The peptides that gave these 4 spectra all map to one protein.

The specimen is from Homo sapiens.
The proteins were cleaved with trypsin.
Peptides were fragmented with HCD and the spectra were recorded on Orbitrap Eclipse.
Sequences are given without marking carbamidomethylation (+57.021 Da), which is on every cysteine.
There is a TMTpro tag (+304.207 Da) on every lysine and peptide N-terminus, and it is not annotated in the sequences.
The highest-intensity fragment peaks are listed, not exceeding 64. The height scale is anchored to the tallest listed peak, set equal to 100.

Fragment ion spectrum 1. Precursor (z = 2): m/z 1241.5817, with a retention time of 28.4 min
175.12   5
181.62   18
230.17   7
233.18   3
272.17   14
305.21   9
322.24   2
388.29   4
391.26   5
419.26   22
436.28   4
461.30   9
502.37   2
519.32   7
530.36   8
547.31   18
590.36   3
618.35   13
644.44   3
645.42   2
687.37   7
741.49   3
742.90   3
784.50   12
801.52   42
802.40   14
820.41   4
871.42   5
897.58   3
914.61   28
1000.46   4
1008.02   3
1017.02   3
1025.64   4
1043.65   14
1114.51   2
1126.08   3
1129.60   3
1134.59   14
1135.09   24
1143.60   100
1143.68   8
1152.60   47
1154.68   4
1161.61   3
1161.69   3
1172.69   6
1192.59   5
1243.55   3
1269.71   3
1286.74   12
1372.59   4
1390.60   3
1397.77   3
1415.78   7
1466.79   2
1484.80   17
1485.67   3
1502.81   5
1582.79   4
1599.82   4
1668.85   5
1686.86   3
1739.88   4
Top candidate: NQAS(+79.97)DS(+79.97)ENEELPKPR
Probability correct: 99%
Interpreted peaks: 801.52 = y4, 914.61 = y5, 419.26 = b1, 547.31 = b2, 1484.80 = y10-H3PO4, 1043.65 = y6, 802.40 = b5-H3PO4, 272.17 = y2, 618.35 = b3, 1286.74 = y8, 784.50 = y4-NH3, 305.21 = cleaved tag, 530.36 = internal PK, 519.32 = a2, 1415.78 = y9, 687.37 = b4-H3PO4, 1172.69 = y7, 1192.59 = prec-H3PO4(2+), 175.12 = y1, 391.26 = a1, 1025.64 = y6-H2O, 1599.82 = y11-H3PO4, 1154.68 = y7-H2O, 590.36 = a3, 1269.71 = y8-NH3, 1397.77 = y9-H2O, 742.90 = y10-H3PO4(2+), 897.58 = y5-NH3, 502.37 = internal PK-CO

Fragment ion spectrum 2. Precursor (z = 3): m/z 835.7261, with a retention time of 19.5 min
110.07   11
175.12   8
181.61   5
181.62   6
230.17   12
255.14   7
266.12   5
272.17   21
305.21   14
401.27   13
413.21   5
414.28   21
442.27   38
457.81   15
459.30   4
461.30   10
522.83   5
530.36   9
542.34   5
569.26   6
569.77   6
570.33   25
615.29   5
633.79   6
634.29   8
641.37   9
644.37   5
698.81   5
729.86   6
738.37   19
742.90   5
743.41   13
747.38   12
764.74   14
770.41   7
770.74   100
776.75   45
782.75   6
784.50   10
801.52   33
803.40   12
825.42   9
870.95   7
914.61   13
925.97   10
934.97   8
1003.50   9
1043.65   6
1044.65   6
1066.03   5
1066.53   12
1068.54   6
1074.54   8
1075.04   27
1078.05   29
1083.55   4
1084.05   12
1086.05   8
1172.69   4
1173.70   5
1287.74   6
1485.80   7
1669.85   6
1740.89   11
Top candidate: HQAS(+79.97)DS(+79.97)ENEELPKPR
Probability correct: 99%
Interpreted peaks: 442.27 = b1, 801.52 = y4, 570.33 = b2, 272.17 = y2, 414.28 = a1, 457.81 = y5(2+), 305.21 = cleaved tag, 914.61 = y5, 401.27 = y4(2+), 110.07 = H immonium, 784.50 = y4-NH3, 825.42 = b5-H3PO4, 641.37 = b3, 175.12 = y1, 255.14 = y2-NH3, 1044.65 = y6 iso1, 1043.65 = y6, 413.21 = b5-H3PO4(2+), 542.34 = a2, 742.90 = y10-H3PO4(2+), 1173.70 = y7 iso1, 1172.69 = y7

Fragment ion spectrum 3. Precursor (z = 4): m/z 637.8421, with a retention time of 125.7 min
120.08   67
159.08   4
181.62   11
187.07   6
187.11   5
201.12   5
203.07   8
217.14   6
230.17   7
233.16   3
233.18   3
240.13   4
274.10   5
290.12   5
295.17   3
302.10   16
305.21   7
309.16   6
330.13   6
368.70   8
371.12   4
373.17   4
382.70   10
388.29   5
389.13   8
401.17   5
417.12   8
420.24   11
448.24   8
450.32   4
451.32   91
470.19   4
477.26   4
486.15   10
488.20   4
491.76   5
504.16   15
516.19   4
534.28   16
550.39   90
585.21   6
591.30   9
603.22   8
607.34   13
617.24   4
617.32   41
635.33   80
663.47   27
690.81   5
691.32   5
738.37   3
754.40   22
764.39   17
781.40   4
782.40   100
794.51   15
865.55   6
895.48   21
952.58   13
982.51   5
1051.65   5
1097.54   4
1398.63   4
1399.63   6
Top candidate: DGGTFISDADDVVSAMIVK
Probability correct: 99%
Interpreted peaks: 782.40 = b5, 451.32 = y1, 550.39 = y2, 635.33 = b4, 120.08 = F immonium, 617.32 = b4-H2O, 663.47 = y3, 754.40 = a5, 895.48 = b6, 764.39 = b5-H2O, 534.28 = b3, 302.10 = internal DAD, 794.51 = y4, 607.34 = a4, 952.58 = y6, 420.24 = b1, 203.07 = internal SD, 417.12 = internal DADD, 389.13 = internal SDAD, 305.21 = cleaved tag, 187.07 = internal DA, 330.13 = internal DDV, 865.55 = y5, 1399.63 = b11 iso1, 187.11 = internal VS, 274.10 = internal SDA, 401.17 = internal ADDV, 201.12 = internal IS, 1051.65 = y7, 982.51 = b7, 290.12 = internal SAM, 477.26 = b2, 1097.54 = b8, 159.08 = internal GT, 1398.63 = b11

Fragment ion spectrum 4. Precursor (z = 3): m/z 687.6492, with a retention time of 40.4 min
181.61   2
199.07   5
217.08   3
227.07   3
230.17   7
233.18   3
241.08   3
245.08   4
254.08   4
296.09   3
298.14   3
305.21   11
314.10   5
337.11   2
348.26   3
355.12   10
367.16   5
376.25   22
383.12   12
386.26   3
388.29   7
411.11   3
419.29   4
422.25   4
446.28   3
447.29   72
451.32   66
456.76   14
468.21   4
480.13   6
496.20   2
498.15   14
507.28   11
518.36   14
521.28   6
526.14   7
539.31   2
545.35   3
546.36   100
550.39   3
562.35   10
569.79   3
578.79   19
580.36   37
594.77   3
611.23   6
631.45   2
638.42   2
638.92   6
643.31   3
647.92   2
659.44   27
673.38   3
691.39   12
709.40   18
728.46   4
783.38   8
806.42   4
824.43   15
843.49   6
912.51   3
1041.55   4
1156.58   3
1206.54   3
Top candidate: AAVLS(+79.97)DS(+79.97)EDEEK
Probability correct: 99%
Interpreted peaks: 546.36 = b3, 447.29 = b2, 451.32 = y1, 580.36 = y2, 659.44 = b4, 376.25 = b1, 709.40 = y3, 824.43 = y4, 518.36 = a3, 691.39 = y3-H2O, 305.21 = cleaved tag, 562.35 = y2-H2O, 843.49 = b6-H3PO4, 245.08 = internal ED, 419.29 = a2, 728.46 = b5-H3PO4, 806.42 = y4-H2O, 348.26 = a1, 217.08 = internal ED-CO, 227.07 = internal ED-H2O, 631.45 = a4

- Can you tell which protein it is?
  Protein IWS1 homolog (IWS1, Q96ST2).

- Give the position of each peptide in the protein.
  HQASDSENEELPKPR (232-246), NQASDSENEELPKPR (284-298), AAVLSDSEDEEK (394-405), DGGTFISDADDVVSAMIVK (548-566).

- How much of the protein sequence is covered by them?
  They cover 7% of the protein, 61 of its 819 residues.